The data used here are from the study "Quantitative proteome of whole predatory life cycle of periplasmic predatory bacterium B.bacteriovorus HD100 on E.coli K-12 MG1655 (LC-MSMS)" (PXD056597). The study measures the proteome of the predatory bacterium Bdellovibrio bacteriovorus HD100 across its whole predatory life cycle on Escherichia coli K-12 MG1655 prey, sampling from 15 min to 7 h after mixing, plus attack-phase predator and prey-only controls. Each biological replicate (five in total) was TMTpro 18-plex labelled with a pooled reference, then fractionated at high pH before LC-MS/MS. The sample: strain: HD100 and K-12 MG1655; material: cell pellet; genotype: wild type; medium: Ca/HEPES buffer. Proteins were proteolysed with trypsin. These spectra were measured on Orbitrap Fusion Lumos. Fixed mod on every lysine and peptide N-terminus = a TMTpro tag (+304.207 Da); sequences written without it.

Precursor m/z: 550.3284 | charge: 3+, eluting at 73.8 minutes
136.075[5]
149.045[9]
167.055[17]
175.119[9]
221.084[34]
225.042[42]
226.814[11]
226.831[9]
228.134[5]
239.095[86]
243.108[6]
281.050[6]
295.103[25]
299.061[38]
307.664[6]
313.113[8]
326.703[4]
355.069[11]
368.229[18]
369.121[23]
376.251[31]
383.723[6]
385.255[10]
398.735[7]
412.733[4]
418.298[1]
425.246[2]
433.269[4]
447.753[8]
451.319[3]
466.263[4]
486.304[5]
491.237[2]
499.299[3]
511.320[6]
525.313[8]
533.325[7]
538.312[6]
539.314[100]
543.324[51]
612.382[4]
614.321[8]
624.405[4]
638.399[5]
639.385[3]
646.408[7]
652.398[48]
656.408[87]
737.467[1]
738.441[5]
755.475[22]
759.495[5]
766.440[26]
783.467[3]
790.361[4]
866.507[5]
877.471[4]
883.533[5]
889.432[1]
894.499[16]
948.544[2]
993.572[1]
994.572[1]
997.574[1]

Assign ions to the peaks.
175.119 -> y1 +R | 385.255 -> y3 +PI | 486.304 -> y4 +T | 543.324 -> y5 +G | 656.408 -> y6 +I | 755.475 -> y7 +V | 883.533 -> y8 +Q | 997.574 -> y9 +N | 425.246 -> y11(3+) +YL | 376.251 -> b1 +A | 539.314 -> b2 +Y | 652.398 -> b3 +L | 766.440 -> b4 +N | 894.499 -> b5 +Q | 993.572 -> b6 +V | 368.229 -> y3-NH3 | 525.313 -> y5-H2O | 638.399 -> y6-H2O | 639.385 -> y6-NH3 | 737.467 -> y7-H2O | 866.507 -> y8-NH3 | 433.269 -> y8-H2O(2+) | 877.471 -> b5-NH3 | 511.320 -> a2 | 624.405 -> a3 | 738.441 -> a4 | 228.134 -> internal LN | 243.108 -> internal NQ | 136.075 -> Y immonium | 994.572 -> b6 M+1

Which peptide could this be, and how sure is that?
AYLNQVIGTPIR 0.99